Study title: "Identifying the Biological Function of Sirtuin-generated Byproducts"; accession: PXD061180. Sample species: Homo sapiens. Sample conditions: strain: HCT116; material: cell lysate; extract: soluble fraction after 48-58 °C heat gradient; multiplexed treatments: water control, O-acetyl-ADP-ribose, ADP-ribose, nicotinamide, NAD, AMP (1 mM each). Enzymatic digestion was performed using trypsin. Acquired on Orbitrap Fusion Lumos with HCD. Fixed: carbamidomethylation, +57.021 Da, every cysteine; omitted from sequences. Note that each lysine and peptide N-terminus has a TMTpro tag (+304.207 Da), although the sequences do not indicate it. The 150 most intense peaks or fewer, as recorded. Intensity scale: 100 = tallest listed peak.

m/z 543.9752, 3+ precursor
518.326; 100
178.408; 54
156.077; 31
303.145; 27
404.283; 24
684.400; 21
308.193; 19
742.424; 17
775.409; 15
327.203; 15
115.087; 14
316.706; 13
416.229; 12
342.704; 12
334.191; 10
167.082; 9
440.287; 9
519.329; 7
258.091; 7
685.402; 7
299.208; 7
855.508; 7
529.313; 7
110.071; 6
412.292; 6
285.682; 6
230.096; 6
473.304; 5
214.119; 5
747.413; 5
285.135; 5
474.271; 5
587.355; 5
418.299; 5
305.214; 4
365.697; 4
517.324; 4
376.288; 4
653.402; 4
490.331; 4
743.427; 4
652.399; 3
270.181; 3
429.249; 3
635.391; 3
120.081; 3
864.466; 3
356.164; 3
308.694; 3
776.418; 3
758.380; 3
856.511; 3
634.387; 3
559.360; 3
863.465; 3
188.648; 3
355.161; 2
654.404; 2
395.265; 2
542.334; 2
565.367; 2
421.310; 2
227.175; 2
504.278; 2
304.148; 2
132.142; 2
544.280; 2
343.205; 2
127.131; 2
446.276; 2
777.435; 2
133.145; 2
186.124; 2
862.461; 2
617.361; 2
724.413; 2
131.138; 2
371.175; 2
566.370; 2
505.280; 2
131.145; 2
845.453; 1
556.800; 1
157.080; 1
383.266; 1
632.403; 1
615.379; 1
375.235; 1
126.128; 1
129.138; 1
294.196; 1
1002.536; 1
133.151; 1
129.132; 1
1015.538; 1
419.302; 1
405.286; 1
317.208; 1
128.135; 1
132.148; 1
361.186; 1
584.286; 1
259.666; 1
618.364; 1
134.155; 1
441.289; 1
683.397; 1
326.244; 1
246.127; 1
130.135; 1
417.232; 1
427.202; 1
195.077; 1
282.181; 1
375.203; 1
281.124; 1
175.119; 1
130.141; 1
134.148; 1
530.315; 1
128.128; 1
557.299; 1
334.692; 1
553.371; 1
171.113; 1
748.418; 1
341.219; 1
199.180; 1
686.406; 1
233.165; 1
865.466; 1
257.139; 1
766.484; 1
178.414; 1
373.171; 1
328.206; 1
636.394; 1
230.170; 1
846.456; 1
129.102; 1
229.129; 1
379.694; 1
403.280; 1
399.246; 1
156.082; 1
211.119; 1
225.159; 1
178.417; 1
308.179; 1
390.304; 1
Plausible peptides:
- VNPCIGGVILFH	high, 99%
PTMs: only the fixed ones
Elemental formula: C69[13C]7H121N17[15N]2O18S
Calculated monoisotopic mass: 1628.9033 Da
Share of listed intensity explained: 54%
Backbone bonds with an ion: 10 of 11
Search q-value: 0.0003
Order not shown by the fragments: none
Marked peaks:
110.071,H immonium
120.081,F immonium
126.128,reporter
127.131,reporter
128.128,reporter
128.135,reporter
129.132,reporter
129.138,reporter
130.135,reporter
130.141,reporter
131.138,reporter
131.145,reporter
132.142,reporter
132.148,reporter
133.145,reporter
133.151,reporter
134.148,reporter
134.155,reporter
156.077,y1
157.080,y1 M+1
171.113,internal-IG
199.180,internal-IL-CO
214.119,internal-GGV
227.175,internal-IL
230.096,internal-PC-CO
258.091,internal-PC
270.181,internal-GVI
285.135,y2-H2O
303.145,y2
304.148,y2 M+1
305.214,intact tag
326.244,internal-VIL
327.203,internal-IGGV
328.206,internal-IGGV M+1
371.175,internal-PCI
376.288,a1
383.266,internal-GVIL
404.283,b1
405.286,b1 M+1
416.229,y3
417.232,y3 M+1
490.331,a2
518.326,b2
519.329,b2 M+1
529.313,y4
530.315,y4 M+1
556.800,y10++
557.299,y10++ M+1
584.286,internal-PCIGGV
615.379,b3
742.424,y7
743.427,y7 M+1
747.413,a4
748.418,a4 M+1
758.380,b4-NH3
775.409,b4
776.418,b4 M+1
855.508,y8
856.511,y8 M+1
1002.536,b7
1015.538,y9